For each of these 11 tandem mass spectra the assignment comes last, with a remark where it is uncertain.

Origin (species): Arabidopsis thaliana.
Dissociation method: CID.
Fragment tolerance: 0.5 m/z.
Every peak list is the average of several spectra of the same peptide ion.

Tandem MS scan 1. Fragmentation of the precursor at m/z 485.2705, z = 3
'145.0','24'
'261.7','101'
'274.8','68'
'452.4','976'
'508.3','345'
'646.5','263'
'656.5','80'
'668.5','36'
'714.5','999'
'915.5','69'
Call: [iTRAQ8plex]-DFFMSAK[iTRAQ8plex], 0.90
Calculated mass: 1452.7896 Da; Explained intensity: 37%; Protein: ATP-dependent Clp protease proteolytic subunit 5, chloroplastic (CLPP5, Q9S834)
Assignments: 261.7 y2^2, 714.5 b3

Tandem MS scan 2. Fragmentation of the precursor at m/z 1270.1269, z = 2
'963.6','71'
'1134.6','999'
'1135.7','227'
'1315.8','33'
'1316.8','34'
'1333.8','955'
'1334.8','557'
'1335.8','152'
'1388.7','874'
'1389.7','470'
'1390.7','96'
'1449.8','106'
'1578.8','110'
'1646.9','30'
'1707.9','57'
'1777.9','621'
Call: [iTRAQ8plex]-VGSVDAEEDSIPAAESQFEVR, 0.60 / anything else, 0.40
Assignments: 1315.8 y12-H2O, 1316.8 y12-NH3, 1333.8 y12, 1334.8 y12 isotope, 1388.7 b11-H2O, 1389.7 b11-H2O isotope, 1777.9 y16

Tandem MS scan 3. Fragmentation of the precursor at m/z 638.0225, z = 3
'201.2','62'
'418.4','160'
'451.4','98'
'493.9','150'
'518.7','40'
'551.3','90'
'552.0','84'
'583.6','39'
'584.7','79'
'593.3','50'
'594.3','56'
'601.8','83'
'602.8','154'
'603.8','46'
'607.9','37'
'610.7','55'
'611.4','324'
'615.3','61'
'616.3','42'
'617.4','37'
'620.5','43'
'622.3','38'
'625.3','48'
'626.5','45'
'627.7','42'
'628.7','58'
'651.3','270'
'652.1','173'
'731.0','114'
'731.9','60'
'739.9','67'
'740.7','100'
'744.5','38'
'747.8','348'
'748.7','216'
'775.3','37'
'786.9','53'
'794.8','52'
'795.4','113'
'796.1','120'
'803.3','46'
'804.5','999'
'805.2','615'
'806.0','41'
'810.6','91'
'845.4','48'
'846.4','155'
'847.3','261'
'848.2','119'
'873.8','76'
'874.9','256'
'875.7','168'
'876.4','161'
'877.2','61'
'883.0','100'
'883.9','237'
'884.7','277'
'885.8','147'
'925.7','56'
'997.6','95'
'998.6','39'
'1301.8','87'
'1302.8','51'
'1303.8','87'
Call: [iTRAQ8plex]-LGIRPSGGSGDC[Carbamidomethyl]K[iTRAQ8plex], 0.90
Calculated mass: 1911.0458 Da; Explained intensity: 18%; Protein: Pathogenesis-related protein 5 (At1g75040, P28493)
Assignments: 418.4 b1, 451.4 y1, 593.3 y2-H2O, 611.4 y2, 651.3 b11^2, 744.5 b4, 747.8 y12^2, 1301.8 b11, 1302.8 b11 isotope

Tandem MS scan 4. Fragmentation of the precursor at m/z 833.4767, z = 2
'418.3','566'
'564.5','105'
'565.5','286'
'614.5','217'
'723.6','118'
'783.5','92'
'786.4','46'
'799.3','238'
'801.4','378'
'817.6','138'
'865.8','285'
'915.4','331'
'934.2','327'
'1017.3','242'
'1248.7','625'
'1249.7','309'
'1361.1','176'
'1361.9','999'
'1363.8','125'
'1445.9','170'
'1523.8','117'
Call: [iTRAQ8plex]-LFSVDWYK[iTRAQ8plex], 0.98
Calculated mass: 1664.9388 Da; Explained intensity: 41%; Protein: Phosphoenolpyruvate carboxylase 1 (PPC1, Q9MAH0)
Assignments: 418.3 b1, 565.5 b2, 614.5 y2, 783.5 y3-NH3, 915.4 y4, 1248.7 y7, 1249.7 y7 isotope

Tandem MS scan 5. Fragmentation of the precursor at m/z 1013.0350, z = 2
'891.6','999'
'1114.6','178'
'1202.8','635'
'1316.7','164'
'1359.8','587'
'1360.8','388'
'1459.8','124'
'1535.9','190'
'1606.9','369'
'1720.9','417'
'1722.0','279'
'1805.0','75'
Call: [iTRAQ8plex]-GESMDSLLPEAFAVVR, 0.60 / anything else, 0.40
Assignments: 1114.6 y10, 1316.7 y12

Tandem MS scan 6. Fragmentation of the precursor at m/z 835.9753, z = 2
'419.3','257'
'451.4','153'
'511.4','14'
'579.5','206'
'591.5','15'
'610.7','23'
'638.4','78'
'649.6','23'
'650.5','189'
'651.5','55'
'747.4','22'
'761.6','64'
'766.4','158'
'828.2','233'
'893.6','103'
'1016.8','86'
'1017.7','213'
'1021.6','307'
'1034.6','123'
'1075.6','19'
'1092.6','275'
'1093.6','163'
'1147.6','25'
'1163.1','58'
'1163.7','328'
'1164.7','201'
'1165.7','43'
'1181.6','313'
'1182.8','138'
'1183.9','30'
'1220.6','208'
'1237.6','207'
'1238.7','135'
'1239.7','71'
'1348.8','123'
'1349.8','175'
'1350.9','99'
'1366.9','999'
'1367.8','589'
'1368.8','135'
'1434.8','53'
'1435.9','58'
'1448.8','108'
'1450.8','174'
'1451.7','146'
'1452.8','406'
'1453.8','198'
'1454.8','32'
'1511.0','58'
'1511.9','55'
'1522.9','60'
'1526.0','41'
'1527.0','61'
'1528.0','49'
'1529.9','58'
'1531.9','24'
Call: [iTRAQ8plex]-NAFQAGQAAGK[iTRAQ8plex], 0.99
Calculated mass: 1669.9361 Da; Explained intensity: 38%; Protein: Stress-induced protein KIN2 (KIN2, P31169)
Assignments: 419.3 b1, 451.4 y1, 579.5 y3, 650.5 y4, 651.5 y4 isotope, 747.4 b4-H2O, 761.6 y5-NH3, 893.6 b6, 1017.7 y8-NH3, 1021.6 b7, 1034.6 y8, 1075.6 b8-NH3, 1092.6 b8, 1093.6 b8 isotope, 1163.7 b9, 1181.6 y9, 1182.8 y9 isotope, 1220.6 b10

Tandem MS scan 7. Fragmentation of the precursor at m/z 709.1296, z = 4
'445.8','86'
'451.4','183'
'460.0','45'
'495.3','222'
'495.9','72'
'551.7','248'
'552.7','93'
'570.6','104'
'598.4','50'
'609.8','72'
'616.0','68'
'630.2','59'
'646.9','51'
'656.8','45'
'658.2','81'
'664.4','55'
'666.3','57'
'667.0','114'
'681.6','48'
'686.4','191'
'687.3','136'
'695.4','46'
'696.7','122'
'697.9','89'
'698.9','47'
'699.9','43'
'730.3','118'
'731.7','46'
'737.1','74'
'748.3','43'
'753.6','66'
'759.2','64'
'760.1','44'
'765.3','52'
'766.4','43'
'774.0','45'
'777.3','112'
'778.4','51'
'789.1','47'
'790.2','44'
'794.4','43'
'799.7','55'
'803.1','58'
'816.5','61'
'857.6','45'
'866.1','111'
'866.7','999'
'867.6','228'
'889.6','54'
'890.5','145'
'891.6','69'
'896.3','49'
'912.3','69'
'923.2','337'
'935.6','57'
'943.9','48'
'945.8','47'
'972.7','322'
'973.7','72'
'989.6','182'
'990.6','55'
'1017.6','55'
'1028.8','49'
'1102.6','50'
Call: [iTRAQ8plex]-DEDLLVLPTDAAIFEDSSFK[iTRAQ8plex], 0.90
Calculated mass: 2832.4894 Da; Explained intensity: 45%; Protein: L-ascorbate peroxidase S, chloroplastic/mitochondrial (APXS, Q42592)
Assignments: 445.8 b5^2, 451.4 y1, 495.3 b6^2, 598.4 y2, 664.4 b3, 777.3 b4, 778.4 b4 isotope, 866.7 y13^2, 890.5 b5, 891.6 b5 isotope, 923.2 y14^2, 972.7 y15^2, 989.6 b6, 990.6 b6 isotope, 1102.6 b7

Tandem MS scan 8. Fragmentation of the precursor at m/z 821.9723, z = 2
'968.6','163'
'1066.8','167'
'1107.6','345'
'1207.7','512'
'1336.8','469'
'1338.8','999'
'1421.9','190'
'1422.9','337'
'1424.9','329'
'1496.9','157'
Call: [iTRAQ8plex]-SNAVNPFSAK[iTRAQ8plex], 0.60 / anything else, 0.40
Assignments: 1066.8 y7

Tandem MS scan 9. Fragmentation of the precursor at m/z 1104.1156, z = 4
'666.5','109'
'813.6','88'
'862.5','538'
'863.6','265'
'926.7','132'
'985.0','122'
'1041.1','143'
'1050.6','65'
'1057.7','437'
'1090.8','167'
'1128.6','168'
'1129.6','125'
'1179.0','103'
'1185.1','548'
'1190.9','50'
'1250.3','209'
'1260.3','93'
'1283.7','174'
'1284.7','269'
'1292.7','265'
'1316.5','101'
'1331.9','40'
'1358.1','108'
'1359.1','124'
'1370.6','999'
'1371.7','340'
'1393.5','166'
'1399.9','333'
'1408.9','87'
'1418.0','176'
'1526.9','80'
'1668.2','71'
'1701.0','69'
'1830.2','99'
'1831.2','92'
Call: [iTRAQ8plex]-TLFFLSDDSTLRPVAIELTC[Carbamidomethyl]PPNINK[iTRAQ8plex]PQWK[iTRAQ8plex], 0.90
Calculated mass: 4412.4334 Da; Explained intensity: 53%; Protein: Lipoxygenase 2, chloroplastic (LOX2, P38418)
Assignments: 666.5 b3, 813.6 b4, 862.5 y4, 863.6 y4 isotope, 926.7 b5, 985.0 b15^2, 1041.1 b16^2, 1057.7 y22^3, 1128.6 b7, 1129.6 b7 isotope, 1185.1 b26^3, 1250.3 y27^3 or y16-H2O^2, 1283.7 b20-H2O^2, 1292.7 b20^2, 1408.9 y6, 1526.9 b11-H2O, 1830.2 y10, 1831.2 y10 isotope

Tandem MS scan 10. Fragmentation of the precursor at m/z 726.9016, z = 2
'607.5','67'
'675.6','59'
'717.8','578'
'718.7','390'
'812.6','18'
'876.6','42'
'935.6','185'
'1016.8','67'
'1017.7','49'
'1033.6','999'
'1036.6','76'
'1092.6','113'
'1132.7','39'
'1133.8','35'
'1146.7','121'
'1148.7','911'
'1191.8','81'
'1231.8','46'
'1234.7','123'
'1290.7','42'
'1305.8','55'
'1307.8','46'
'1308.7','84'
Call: [iTRAQ8plex]-DVSSNSVVVSR, 0.90
Calculated mass: 1451.7887 Da; Explained intensity: 47%; Protein: Proline--tRNA ligase, chloroplastic/mitochondrial (OVA6, Q9FYR6)
Assignments: 675.6 b4-H2O, 717.8 parent-H2O^2, 876.6 b6-H2O, 1016.8 y10-NH3, 1017.7 y10-NH3 isotope, 1033.6 y10, 1092.6 b8, 1191.8 b9

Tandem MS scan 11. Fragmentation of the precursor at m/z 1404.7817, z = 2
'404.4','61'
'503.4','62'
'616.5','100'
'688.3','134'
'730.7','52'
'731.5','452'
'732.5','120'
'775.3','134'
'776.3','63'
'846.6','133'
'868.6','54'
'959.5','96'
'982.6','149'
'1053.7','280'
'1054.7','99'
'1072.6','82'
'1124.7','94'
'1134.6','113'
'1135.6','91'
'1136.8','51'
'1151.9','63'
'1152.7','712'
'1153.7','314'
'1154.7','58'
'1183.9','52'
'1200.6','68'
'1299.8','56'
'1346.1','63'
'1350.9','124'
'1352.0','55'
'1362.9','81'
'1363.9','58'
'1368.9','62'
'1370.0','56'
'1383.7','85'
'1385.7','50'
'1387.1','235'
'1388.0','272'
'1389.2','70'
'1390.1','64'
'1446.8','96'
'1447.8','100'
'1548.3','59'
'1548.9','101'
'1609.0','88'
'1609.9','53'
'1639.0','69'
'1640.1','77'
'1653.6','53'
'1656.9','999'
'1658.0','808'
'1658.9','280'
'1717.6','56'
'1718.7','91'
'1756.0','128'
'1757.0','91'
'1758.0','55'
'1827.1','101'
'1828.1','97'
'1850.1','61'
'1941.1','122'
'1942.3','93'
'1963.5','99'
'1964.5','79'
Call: [iTRAQ8plex]-VVIDHNAVPIFVQLLASPSDDVR, 0.99
Calculated mass: 2807.5488 Da; Explained intensity: 72%; Protein: Importin subunit alpha-1 (IMPA1, Q96321)
Assignments: 404.4 b1, 503.4 b2, 616.5 b3, 688.3 y6, 731.5 b4, 732.5 b4 isotope, 775.3 y7, 776.3 y7 isotope, 846.6 y8, 868.6 b5, 959.5 y9, 982.6 b6, 1053.7 b7, 1054.7 b7 isotope, 1072.6 y10, 1124.7 a8, 1134.6 b8-H2O, 1152.7 b8, 1153.7 b8 isotope, 1200.6 y11, 1299.8 y12, 1362.9 b10, 1363.9 b10 isotope, 1446.8 y13, 1447.8 y13 isotope, 1609.0 b12, 1609.9 b12 isotope, 1639.0 y15-H2O, 1640.1 y15-NH3, 1656.9 y15, 1658.0 y15 isotope, 1756.0 y16, 1757.0 y16 isotope, 1827.1 y17, 1828.1 y17 isotope, 1850.1 b14, 1941.1 y18